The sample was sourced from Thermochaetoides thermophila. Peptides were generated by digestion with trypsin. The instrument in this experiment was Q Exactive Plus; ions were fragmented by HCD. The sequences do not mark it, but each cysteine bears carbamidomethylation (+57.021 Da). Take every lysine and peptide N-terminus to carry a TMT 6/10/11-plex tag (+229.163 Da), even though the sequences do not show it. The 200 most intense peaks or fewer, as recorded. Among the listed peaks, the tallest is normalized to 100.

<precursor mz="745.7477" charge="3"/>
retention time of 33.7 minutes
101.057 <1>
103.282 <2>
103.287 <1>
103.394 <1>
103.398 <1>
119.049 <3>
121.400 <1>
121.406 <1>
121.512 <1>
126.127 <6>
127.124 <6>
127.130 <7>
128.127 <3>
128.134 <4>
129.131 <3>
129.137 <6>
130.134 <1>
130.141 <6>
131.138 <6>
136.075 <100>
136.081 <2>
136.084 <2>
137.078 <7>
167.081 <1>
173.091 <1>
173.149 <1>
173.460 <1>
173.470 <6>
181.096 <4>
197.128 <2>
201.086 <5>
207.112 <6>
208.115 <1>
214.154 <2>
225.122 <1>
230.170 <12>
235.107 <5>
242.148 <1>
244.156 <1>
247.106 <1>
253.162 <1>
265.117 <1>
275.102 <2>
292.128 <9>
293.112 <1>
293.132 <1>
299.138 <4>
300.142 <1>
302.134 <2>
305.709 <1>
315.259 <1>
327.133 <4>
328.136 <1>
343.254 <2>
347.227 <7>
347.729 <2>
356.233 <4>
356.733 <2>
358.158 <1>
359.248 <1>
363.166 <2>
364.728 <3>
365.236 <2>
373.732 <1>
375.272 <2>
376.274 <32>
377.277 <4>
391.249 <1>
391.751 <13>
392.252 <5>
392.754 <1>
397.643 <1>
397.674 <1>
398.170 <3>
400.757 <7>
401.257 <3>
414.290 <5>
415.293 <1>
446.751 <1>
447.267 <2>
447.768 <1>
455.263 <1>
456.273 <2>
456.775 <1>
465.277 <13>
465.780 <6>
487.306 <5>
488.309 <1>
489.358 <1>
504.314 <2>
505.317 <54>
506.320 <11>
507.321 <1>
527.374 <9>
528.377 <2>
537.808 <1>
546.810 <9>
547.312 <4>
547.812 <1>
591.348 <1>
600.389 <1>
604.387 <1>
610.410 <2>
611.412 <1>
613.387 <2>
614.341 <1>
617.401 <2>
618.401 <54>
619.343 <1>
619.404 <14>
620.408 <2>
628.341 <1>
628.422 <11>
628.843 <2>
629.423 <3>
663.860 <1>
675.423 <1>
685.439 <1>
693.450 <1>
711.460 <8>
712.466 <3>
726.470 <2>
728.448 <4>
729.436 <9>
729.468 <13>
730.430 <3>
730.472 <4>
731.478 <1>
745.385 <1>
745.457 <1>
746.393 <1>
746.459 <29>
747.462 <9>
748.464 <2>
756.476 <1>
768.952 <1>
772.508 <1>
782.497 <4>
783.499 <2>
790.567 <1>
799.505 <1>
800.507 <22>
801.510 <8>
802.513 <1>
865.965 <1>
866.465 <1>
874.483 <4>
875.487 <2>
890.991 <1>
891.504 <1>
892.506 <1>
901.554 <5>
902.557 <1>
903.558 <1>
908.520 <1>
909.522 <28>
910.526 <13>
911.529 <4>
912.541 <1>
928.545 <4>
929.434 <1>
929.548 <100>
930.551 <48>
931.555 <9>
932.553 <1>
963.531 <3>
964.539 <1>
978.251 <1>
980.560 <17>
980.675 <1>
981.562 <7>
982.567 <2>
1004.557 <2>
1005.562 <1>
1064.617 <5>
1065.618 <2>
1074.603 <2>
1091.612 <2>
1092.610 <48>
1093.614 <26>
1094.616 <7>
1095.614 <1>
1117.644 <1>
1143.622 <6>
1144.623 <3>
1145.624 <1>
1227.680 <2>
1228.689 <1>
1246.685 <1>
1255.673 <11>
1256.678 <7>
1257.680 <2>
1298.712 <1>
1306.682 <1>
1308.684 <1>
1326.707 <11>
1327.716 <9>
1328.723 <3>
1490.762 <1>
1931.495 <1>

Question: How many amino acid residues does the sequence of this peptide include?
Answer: 15 residues long.

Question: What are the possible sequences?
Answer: LALTTAEYYAYQLEK
How sure: 0.99

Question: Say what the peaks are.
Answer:
mz,ion
929.548,b(7)
136.075,Y immonium
618.401,y(3)
505.317,y(2)
930.551,b(7) isotope
1092.610,b(8)
376.274,y(1)
909.522,y(5)
1093.614,b(8) isotope
800.507,b(6)
980.560,y(6)
619.404,y(3) isotope
729.468,b(5)
910.526,y(5) isotope
230.170,tag ion
1326.707,b(10)
628.422,b(4)
506.320,y(2) isotope
1255.673,b(9)
527.374,b(3)
729.436,y(4)-NH3
931.555,b(7) 2nd isotope
292.128,internal-YQ
1327.716,b(10) isotope
801.510,b(6) isotope
711.460,b(5)-H2O
127.130,reporter ion
1256.678,b(9) isotope
981.562,y(6) isotope
137.078,Y immonium isotope
1094.616,b(8) 2nd isotope
127.124,reporter ion
207.112,internal-YA-CO
126.127,reporter ion
129.137,reporter ion
1143.622,y(7)
130.141,reporter ion
131.138,reporter ion
414.290,b(2)
201.086,internal-AE
1064.617,a(8)
235.107,internal-YA
487.306,y(2)-H2O
901.554,a(7)
730.472,b(5) isotope
128.134,reporter ion
728.448,y(4)-H2O
299.138,internal-YY-CO
377.277,y(1) isotope
782.497,b(6)-H2O
911.529,y(5) 2nd isotope
327.133,internal-YY
364.728,y(4)-H2O 2+
1144.623,y(7) isotope
128.127,reporter ion
129.131,reporter ion
712.466,b(5)-H2O isotope
1328.723,b(10) 2nd isotope
398.170,internal-YYA
629.423,b(4) isotope
963.531,y(6)-NH3
610.410,b(4)-H2O
363.166,internal-AYQ
1065.618,a(8) isotope
302.134,internal-TAE
343.254,b(1)
528.377,b(3) isotope
1227.680,a(9)
1257.680,b(9) 2nd isotope
783.499,b(6)-H2O isotope
275.102,internal-EY-H2O
214.154,internal-QL-CO
620.408,y(3) 2nd isotope
982.567,y(6) 2nd isotope
1074.603,b(8)-H2O
507.321,y(2) 2nd isotope
964.539,y(6)-NH3 isotope
902.557,a(7) isotope
1145.624,y(7) 2nd isotope
265.117,internal-EY-CO
173.091,internal-TA
293.112,internal-EY
1228.689,a(9) isotope
600.389,y(3)-H2O
242.148,internal-QL
1306.682,y(8)
488.309,y(2)-H2O isotope
244.156,y(2)-H2O 2+
772.508,a(6)
932.553,b(7) 3rd isotope
300.142,internal-YY-CO isotope
293.132,internal-YQ isotope
415.293,b(2) isotope
373.732,y(4) 2+
891.504,y(5)-H2O
253.162,y(2) 2+
359.248,y(1)-NH3
1095.614,b(8) 3rd isotope
446.751,y(5)-NH3 2+
802.513,b(6) 2nd isotope
1298.712,a(10)
455.263,y(5) 2+
731.478,b(5) 2nd isotope
315.259,a(1)
130.134,reporter ion
611.412,b(4)-H2O isotope
208.115,internal-YA-CO isotope
328.136,internal-YY isotope
903.558,a(7) 2nd isotope

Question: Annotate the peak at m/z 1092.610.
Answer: Ion: b(8). m/z: 1092.610. Corresponds to the first 8 residues (LALTTAEY), charge 1+.

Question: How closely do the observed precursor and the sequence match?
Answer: m/z (calc) = 745.7486; error = -1.2 ppm.